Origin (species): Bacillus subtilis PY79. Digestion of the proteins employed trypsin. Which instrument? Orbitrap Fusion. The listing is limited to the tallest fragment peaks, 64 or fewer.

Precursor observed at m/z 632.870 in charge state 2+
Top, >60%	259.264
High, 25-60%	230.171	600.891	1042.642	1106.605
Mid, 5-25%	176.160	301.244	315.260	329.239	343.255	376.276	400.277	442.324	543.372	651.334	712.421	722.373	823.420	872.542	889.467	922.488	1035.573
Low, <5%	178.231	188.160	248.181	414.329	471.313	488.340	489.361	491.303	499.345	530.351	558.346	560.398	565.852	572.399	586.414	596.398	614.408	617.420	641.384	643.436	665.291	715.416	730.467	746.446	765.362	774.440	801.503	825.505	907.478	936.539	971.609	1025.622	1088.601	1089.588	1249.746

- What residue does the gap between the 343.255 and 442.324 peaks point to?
  Measured gap 99.069 versus residue mass 99.068: a match to valine (V).

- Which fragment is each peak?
  230.171 is intact tag; 315.260 is a1; 343.255 is b1; 376.276 is y1; 414.329 is a2; 442.324 is b2; 491.303 is y2; 543.372 is b3; 586.414 is a4; 596.398 is b4-H2O; 614.408 is b4; 651.334 is y3; 722.373 is y4; 746.446 is a5; 774.440 is b5; 823.420 is y5; 889.467 is b6; 922.488 is y6

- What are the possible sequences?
  [TMT6plex]-LVTAC[Carbamidomethyl]DK[TMT6plex]
P(correct): 0.99
Other candidates: none in contention
Probably mixed in: [TMT6plex]-VAASM[Oxidation]ALK[TMT6plex]/2 at m/z 632.89, with 400.277 is b2; 471.313 is b3; 489.361 is y2; 558.346 is b4; 560.398 is y3; 936.539 is y7